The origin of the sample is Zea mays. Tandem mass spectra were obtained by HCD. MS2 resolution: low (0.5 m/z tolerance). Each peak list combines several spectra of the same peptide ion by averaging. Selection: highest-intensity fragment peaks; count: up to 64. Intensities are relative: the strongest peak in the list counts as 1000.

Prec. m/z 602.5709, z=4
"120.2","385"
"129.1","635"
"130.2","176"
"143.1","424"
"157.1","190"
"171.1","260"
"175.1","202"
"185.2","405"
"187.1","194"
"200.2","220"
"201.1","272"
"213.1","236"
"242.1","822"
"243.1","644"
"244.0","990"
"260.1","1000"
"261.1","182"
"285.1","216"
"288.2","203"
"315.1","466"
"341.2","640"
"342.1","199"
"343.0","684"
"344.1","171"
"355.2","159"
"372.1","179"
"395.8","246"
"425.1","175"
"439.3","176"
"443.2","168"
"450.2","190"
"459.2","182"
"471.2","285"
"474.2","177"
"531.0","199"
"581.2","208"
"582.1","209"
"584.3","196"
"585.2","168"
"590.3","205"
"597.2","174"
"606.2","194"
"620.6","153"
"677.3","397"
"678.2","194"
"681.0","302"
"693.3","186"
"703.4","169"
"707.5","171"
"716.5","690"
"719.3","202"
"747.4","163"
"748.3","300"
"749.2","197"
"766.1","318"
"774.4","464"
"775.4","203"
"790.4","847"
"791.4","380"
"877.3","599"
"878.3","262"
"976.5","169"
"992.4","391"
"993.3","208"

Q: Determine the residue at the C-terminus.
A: K = lysine.

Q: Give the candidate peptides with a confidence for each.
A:
* KSQDFAAEVAAQTAAKPPPSAPPK (prob. 99%)

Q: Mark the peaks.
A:
y2	244.0
y3	341.2
y3(2+)	171.1
y7	693.3
y8	790.4
y8(2+)	395.8
y11(2+)	531.0
y12(2+)	581.2
y14(2+)	681.0
y15(2+)	716.5
y16(2+)	766.1
b4	459.2
b5	606.2
b6	677.3
b7	748.3
b8	877.3
b8(2+)	439.3
b9	976.5
y1-H2O	129.1
y15-H2O(2+)	707.5
imm F	120.2
b6+i	678.2
y8+i	791.4
b8+i	878.3

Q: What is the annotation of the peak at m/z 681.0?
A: The signal at m/z 681.0 corresponds to y14(2+), namely the last 14 residues (AQTAAKPPPSAPPK), charge 2+.

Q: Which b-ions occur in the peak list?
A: b4, b5, b6, b7, b8 and b9.